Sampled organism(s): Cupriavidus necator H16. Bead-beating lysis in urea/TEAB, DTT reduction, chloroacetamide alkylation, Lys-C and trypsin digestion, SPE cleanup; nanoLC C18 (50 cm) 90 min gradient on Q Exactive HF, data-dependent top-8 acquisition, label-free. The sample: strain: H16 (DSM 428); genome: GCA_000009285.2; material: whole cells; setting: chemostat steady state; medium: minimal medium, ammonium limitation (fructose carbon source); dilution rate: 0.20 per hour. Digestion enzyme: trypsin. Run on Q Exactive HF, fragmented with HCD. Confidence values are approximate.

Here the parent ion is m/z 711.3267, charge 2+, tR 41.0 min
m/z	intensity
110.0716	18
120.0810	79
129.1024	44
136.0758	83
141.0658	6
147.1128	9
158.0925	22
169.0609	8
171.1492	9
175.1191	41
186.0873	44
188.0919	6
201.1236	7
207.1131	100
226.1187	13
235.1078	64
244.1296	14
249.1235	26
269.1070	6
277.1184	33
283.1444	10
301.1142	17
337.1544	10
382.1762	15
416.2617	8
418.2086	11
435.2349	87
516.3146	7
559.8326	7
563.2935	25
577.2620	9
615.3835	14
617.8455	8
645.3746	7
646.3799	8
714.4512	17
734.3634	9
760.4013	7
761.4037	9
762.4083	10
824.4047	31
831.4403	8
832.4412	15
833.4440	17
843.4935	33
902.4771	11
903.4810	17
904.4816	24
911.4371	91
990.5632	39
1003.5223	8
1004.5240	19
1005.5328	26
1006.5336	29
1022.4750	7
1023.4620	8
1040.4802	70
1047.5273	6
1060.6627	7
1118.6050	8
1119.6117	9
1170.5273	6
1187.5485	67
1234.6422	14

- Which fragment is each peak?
  175.1191 -> y1, 435.2349 -> y3, 563.2935 -> y4, 824.4047 -> y6, 911.4371 -> y7, 1040.4802 -> y8, 1187.5485 -> y9, 235.1078 -> b2, 382.1762 -> b3, 158.0925 -> y1-NH3, 418.2086 -> y3-NH3, 1022.4750 -> y8-H2O, 1023.4620 -> y8-NH3, 1170.5273 -> y9-NH3, 207.1131 -> a2, 226.1187 -> internal-QP, 249.1235 -> internal-FE-CO, 277.1184 -> internal-FE, 120.0810 -> imm F, 136.0758 -> imm Y

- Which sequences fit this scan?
  1) AYFESNFQPYR	0.99

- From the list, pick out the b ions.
  b2 and b3.

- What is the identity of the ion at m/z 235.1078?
  At m/z 235.1078: b2, corresponding to the first 2 residues (AY), charge 1+.